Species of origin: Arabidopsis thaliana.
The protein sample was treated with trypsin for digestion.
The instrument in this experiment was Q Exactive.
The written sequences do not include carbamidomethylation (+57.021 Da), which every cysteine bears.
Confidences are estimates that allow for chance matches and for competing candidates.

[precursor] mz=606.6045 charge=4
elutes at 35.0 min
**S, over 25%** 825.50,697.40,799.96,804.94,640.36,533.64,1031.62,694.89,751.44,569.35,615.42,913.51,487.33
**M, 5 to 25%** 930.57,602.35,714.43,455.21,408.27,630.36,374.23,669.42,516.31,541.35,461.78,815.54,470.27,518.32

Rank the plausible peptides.
AIREVQKPLEDITDSLKIAGVK
Certainty: 99%

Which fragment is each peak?
487.33 is y_5; 615.42 is y_6; 815.54 is y_8; 408.27 is y_8^2; 930.57 is y_9; 1031.62 is y_10; 516.31 is y_10^2; 630.36 is y_12^2; 694.89 is y_13^2; 751.44 is y_14^2; 799.96 is y_15^2; 533.64 is y_15^3; 470.27 is b_4; 569.35 is b_5; 697.40 is b_6; 825.50 is b_7; 461.78 is b_8^2; 518.32 is b_9^2; 640.36 is b_11^2; 804.94 is b_14^2; 602.35 is prec-NH3^4; 455.21 is int PLED

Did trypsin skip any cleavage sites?
2 found, after R3 and K17.

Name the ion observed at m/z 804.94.
The annotation at m/z 804.94 is b_14^2, which stands for the first 14 residues (AIREVQKPLEDITD), charge 2+.